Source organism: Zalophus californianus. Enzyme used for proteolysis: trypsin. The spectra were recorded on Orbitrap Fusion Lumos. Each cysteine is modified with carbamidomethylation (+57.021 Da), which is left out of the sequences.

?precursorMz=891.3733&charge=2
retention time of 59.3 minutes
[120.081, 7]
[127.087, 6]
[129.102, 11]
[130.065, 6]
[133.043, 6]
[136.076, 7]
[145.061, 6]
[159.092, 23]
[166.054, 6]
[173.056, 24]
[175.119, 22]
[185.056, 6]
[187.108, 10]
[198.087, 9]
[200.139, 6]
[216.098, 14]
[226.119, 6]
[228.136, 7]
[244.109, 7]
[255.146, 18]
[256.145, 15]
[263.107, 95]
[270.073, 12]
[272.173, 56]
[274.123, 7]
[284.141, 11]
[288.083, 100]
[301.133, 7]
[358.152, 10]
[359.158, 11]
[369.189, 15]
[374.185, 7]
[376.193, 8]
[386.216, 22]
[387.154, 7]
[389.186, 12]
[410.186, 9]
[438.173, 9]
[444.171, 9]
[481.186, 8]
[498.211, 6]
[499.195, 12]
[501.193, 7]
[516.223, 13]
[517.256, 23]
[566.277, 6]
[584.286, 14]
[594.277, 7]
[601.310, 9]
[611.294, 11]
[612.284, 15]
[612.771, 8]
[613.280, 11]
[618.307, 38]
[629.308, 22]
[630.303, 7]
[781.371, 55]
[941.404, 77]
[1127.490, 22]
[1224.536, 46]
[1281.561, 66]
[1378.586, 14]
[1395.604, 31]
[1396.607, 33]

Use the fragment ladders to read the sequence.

The precursor has m/z 891.3733 and charge 2+, which gives a neutral mass of 1780.732 Da.

y series, read from the C-terminus, starting from water plus a proton (19.018):
y1 175.119: +156.101 = R
y2 272.173: +97.054 = P
y3 386.216: +114.043 = N
y4 517.256: +131.040 = M
y5 618.307: +101.051 = T
y6 781.371: +163.064 = Y
y7 941.404: +160.033 = C(+57.02)
y8 1127.490: +186.086 = W
y9 1224.536: +97.046 = P
y10 1281.561: +57.025 = G
y11 1395.604: +114.043 = N
The whole peptide (MH+) lies 386.14 above the last y ion, matching an unresolved gap

b ladder, read from the N-terminal end, beginning with a proton (1.007):
b2 173.056: +172.049 = a mass that would fit D + G
b3 288.083: +115.027 = D
b4 387.154: +99.071 = V
b5 501.193: +114.039 = N

These steps get as far as [gap 172.049]DVNGPWCYTMNPR, leaving the gaps open.

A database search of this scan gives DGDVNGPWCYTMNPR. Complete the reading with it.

172.049: DG, 172.048 by calculation
Whole peptide: calculated 1780.730 Da, measured 1780.732.

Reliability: confident, 99%
Fragment annotation: [(133.043, "C(cam) immonium"), (136.076, "Y immonium"), (145.061, "a2"), (159.092, "W immonium"), (173.056, "b2"), (175.119, "y1"), (255.146, "y2-NH3"), (256.145, "int PW-CO"), (270.073, "b3-H2O"), (272.173, "y2"), (284.141, "int PW"), (288.083, "b3"), (359.158, "a4"), (369.189, "y3-NH3"), (386.216, "y3"), (387.154, "b4"), (444.171, "int PWC"), (501.193, "b5"), (517.256, "y4"), (612.771, "y9(2+)"), (618.307, "y5"), (781.371, "y6"), (941.404, "y7"), (1127.490, "y8"), (1224.536, "y9"), (1281.561, "y10"), (1378.586, "y11-NH3"), (1395.604, "y11"), (1396.607, "y11+i")]